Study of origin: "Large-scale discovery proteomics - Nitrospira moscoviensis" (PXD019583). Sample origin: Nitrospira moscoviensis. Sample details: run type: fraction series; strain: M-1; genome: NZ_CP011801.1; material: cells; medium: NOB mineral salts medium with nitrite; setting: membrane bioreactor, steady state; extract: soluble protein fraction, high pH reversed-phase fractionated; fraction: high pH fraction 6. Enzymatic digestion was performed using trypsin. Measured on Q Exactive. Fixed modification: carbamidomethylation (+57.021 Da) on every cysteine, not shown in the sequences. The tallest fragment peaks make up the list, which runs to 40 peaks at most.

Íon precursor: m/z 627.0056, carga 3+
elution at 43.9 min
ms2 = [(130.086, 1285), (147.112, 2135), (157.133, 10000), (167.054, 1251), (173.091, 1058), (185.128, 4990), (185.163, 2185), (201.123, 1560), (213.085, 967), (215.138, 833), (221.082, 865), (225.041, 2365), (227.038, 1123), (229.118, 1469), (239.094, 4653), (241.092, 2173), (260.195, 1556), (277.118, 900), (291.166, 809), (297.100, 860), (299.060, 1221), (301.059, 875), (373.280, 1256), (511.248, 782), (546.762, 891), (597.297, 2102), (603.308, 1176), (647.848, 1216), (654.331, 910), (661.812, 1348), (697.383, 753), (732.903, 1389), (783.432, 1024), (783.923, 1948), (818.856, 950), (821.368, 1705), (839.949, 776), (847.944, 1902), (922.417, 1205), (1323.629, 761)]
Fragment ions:
* 157.13 = a2
* 185.13 = b2
* 147.11 = y1
* 847.94 = y15^2
* 201.12 = int VT
* 260.20 = y2
* 229.12 = int DL
* 732.90 = y13^2
* 130.09 = y1-17
* 373.28 = y3
* 647.85 = y11^2
* 173.09 = int TA
* 783.43 = b8
* 697.38 = y12^2
Interpretation: ALETAVTPRPMSHDLIK (99%)
Modifications: none | Molecular formula: C82H139N23O25S | Theoretical neutral mass: 1878.0033 Da | Backbone bonds with an ion: 8 of 16 | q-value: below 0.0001 | Species: Nitrospira moscoviensis